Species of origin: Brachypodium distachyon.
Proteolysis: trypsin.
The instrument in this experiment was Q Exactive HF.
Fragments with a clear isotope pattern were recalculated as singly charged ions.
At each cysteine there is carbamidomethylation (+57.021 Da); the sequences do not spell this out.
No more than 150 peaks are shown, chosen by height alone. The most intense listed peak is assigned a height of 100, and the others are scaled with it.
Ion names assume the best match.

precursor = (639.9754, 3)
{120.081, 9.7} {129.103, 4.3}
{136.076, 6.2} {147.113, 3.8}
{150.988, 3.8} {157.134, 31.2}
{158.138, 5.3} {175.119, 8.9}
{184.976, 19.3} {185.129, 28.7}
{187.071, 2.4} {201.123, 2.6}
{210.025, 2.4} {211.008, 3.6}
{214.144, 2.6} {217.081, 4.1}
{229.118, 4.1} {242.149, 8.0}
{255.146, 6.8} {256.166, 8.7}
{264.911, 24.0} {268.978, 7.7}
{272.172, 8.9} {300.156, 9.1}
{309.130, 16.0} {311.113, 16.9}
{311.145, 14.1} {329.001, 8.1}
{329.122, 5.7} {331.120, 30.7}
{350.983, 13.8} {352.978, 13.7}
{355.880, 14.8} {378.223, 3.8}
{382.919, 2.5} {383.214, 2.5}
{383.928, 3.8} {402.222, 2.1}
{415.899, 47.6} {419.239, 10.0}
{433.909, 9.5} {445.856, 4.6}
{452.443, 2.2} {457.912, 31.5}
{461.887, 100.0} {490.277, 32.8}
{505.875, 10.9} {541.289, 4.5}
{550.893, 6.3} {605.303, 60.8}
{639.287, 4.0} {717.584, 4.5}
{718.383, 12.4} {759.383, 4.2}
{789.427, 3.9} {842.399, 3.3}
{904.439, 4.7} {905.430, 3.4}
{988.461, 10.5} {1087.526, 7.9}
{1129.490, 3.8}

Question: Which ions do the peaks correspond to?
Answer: 175.119 -> y1, 272.172 -> y2, 419.239 -> y3, 490.277 -> y4, 605.303 -> y5, 718.383 -> y6, 789.427 -> y7, 904.439 -> y8, 185.129 -> b2, 242.149 -> b3, 842.399 -> b8, 1129.490 -> b11, 255.146 -> y2-NH3, 988.461 -> y9-NH3, 157.134 -> a2, 300.156 -> int. DAL, 120.081 -> imm F, 158.138 -> a2 M+1

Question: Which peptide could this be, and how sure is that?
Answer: ALGLQDEDATDALDAFPR
Probability: 99%

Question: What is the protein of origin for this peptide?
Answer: Fungal lipase-type domain-containing protein (LOC100843563, I1HLP5), residues 292 to 309.

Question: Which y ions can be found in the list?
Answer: y1, y2, y3, y4, y5, y6, y7 and y8.

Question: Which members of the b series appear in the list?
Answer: b2, b3, b8 and b11.